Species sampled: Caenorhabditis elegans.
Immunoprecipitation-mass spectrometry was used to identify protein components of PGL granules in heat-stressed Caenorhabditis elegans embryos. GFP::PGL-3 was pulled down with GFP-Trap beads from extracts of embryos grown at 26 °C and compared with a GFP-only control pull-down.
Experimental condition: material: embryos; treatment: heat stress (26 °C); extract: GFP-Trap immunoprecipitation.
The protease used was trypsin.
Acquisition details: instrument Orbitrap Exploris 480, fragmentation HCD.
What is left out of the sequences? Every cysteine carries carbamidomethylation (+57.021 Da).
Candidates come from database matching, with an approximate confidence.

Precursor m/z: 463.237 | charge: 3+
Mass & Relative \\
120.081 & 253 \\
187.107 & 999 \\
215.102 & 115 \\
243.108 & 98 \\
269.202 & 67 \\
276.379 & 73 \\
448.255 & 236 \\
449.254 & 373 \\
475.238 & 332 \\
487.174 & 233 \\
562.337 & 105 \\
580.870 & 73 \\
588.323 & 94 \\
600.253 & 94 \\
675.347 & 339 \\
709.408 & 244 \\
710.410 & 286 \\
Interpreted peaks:
475.24,y3
588.32,y4
675.35,y5
243.11,b2
487.17,b4
600.25,b5
Candidate: NQEDIISLWNR (prob. 0.99)
Modifications: none
Calculated monoisotopic mass: 1386.6892 Da
From protein: Eukaryotic translation initiation factor 4E-4 (ife-4, Q22888)
Taxon: Caenorhabditis elegans
Residues the ladder does not order: N1-Q2, E3-D4, W9-R11